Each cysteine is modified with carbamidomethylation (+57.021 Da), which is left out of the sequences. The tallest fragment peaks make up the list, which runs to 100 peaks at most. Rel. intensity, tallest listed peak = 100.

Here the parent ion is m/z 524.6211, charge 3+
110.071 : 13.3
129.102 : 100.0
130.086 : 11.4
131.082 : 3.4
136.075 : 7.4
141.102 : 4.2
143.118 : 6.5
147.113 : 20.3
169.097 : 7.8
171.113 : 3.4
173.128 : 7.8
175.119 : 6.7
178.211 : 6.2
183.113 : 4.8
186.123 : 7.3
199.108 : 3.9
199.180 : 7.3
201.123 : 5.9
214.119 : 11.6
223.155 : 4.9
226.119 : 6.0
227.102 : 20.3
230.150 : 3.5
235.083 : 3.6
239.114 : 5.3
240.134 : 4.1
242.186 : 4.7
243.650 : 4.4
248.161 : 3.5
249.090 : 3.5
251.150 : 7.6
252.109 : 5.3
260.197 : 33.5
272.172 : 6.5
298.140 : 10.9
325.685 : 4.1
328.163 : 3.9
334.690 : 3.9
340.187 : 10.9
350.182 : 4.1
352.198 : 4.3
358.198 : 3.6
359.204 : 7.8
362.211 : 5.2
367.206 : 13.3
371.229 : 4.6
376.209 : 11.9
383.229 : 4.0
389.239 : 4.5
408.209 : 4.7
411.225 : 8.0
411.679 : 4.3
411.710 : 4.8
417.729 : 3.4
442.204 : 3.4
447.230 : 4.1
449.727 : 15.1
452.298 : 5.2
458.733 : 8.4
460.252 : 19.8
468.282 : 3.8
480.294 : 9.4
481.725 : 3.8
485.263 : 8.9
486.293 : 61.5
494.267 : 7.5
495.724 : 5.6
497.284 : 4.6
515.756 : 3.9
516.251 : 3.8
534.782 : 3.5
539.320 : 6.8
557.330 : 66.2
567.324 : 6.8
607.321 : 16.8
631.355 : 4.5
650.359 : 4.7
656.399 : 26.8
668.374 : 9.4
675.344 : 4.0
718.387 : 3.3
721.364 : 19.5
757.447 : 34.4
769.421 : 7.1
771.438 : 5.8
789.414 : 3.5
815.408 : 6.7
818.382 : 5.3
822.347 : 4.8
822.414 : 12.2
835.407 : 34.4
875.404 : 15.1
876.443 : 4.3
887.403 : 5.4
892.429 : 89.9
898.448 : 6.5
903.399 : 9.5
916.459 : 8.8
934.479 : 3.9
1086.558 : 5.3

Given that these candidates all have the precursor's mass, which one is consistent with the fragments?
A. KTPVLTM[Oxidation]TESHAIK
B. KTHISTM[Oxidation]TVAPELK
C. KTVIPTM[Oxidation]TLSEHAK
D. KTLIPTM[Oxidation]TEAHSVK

(B)
Matched b and y ion counts: 4 for A, 19 for B, 2 for C and 2 for D.

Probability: 0.99
Assigned peaks: 110.071 immonium H | 129.102 y1-H2O | 130.086 y1-NH3 | 147.113 y1 | 230.150 b2 | 242.186 y2-H2O | 243.650 y4^2 | 260.197 y2 | 298.140 int. APE | 325.685 b6-H2O^2 | 334.690 b6^2 | 340.187 int. PEL | 350.182 b3-NH3 | 352.198 int. THI | 367.206 b3 | 371.229 y3-H2O | 389.239 y3 | 408.209 b7^2 | 411.225 int. APEL | 449.727 b8-H2O^2 | 452.298 a4 | 458.733 b8^2 | 468.282 y4-H2O | 480.294 b4 | 486.293 y4 | 494.267 y9-H2O^2 | 534.782 b10-H2O^2 | 539.320 y5-H2O | 557.330 y5 | 567.324 b5 | 650.359 b6-H2O | 656.399 y6 | 668.374 b6 | 757.447 y7 | 815.408 b7 | 898.448 b8-H2O | 916.459 b8 | 1086.558 b10